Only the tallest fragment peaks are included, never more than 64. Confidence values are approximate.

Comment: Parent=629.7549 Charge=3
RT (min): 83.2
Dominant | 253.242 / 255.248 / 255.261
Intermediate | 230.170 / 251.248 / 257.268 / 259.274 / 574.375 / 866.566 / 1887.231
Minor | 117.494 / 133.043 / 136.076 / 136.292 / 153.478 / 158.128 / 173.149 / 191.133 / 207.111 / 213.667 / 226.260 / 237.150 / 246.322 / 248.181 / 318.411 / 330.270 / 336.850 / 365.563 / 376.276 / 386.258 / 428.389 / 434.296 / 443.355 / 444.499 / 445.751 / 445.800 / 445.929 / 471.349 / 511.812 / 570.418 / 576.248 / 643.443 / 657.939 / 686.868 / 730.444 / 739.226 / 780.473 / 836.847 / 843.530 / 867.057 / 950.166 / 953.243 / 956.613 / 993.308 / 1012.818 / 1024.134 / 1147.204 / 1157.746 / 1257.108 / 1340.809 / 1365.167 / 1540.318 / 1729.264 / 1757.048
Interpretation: K(+229.16)IVC(+57.02)LLK(+229.16)PTK(+229.16)
Confidence in the match: 0.75
Alternatives: (+229.16)-KIVC(+57.02)LLK(+229.16)PTK(+229.16) (0.10); anything else (0.15)
These differ only in where the modification sits.
Taxon: Cyprinodon variegatus
Neutral mass: 1886.243 Da
Explained peaks for the leading candidate: 133.04 immonium C(cam); 230.17 tag ion; 330.27 a1; 376.28 y1; 443.36 a2; 471.35 b2; 570.42 b3; 574.38 y3; 730.44 b4; 843.53 b5; 956.61 b6; 1887.23 parent

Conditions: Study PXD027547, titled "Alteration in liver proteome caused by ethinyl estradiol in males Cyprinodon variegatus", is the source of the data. Sample origin: Cyprinodon variegatus. Sample conditions: run type: fraction series; material: liver; sex: male; TMT mix: 5 ethinyl estradiol 100 ng/L pools and 5 solvent control (DMSO) pools; time: 7 days exposure. For digestion, trypsin was used. The peptides were measured on LTQ Orbitrap Elite.